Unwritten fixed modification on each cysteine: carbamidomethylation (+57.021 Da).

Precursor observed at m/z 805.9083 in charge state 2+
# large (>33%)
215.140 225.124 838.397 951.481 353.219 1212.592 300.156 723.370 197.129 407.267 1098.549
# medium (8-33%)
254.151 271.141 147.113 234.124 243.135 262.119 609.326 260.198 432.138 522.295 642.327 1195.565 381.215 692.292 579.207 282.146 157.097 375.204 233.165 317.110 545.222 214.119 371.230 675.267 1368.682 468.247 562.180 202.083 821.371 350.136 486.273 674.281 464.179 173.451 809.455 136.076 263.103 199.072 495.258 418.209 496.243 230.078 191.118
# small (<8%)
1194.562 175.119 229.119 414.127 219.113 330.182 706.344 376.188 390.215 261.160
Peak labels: y1 147.113; y2 260.198; y3 407.267; y4 522.295; y5 609.326; y6 723.370; y7 838.397; y8 951.481; y9 1098.549; y10 1212.592; y12 1368.682; b2 243.135; b3 300.156; y6-NH3 706.344; y7-NH3 821.371; y10-NH3 1195.565; b2-H2O 225.124; b3-H2O 282.146; b4-H2O 381.215; b5-H2O 495.258; b5-NH3 496.243; b6-H2O 642.327; a2 215.140; internal GV 157.097; internal NS 202.083; internal VN 214.119; internal ID 229.119; internal DN 230.078; internal FI-CO 233.165; internal NF-CO 234.124; internal FI 261.160; internal NF 262.119; internal DF 263.103; internal GVN 271.141; internal DNS 317.110; internal SDF 350.136; internal NFI 375.204; internal FID 376.188; internal GVNF 418.209; internal DNSD 432.138; internal NSDF 464.179
Match: ELGVNFIDNSDFLK (confidence 99%)
Mods: none | Formula: C73H111N17O24 | Precursor mass error: +2.0 ppm | Bonds covered: 12 of 13 | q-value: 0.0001 | From protein: AlgX/AlgJ SGNH hydrolase-like domain-containing protein (HMPREF0397_1937, D5RFF2) | Protein positions: 169-182 | Observed mass: 1609.802 Da | Order not fixed by the main ion series: E1-L2

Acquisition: Sample species: Fusobacterium nucleatum subsp. nucleatum ATCC 23726. Sample conditions: strain: ATCC 23726; material: cells; genome: NZ_CP028109.1. The peptides come from proteins digested with trypsin. MS/MS on Orbitrap Fusion, fragmentation by HCD.